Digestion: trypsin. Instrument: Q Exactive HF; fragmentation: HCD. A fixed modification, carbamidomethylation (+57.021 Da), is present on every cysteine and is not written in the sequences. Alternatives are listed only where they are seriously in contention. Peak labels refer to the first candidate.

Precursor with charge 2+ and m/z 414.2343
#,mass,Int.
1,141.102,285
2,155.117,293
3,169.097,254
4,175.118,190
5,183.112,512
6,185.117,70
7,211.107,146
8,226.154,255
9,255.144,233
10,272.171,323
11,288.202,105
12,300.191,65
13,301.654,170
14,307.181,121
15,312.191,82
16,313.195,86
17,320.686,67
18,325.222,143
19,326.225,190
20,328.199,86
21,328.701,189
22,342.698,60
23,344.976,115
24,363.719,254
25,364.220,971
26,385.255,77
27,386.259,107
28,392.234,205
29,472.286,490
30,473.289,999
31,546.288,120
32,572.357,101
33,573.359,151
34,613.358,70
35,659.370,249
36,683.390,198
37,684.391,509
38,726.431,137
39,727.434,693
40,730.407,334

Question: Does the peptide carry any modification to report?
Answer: No reportable modification.

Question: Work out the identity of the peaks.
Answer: y1+ +R (175.12), y2+ +L (288.20), y4+ +EE (546.29), y5+ +L (659.37), y6+ +A (730.41), b2+ +PA (169.10), a2+ (141.10)

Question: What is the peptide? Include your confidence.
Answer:
1) PALEELR (prob. 98%)

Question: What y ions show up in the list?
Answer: y1, y2, y4, y5 and y6.

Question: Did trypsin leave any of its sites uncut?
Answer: No.

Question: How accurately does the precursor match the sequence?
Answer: Calculated m/z 414.2347 implies an error of -1.0 ppm.

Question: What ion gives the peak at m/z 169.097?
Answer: m/z 169.097 represents b2+, namely the first 2 residues (PA), charge 1+.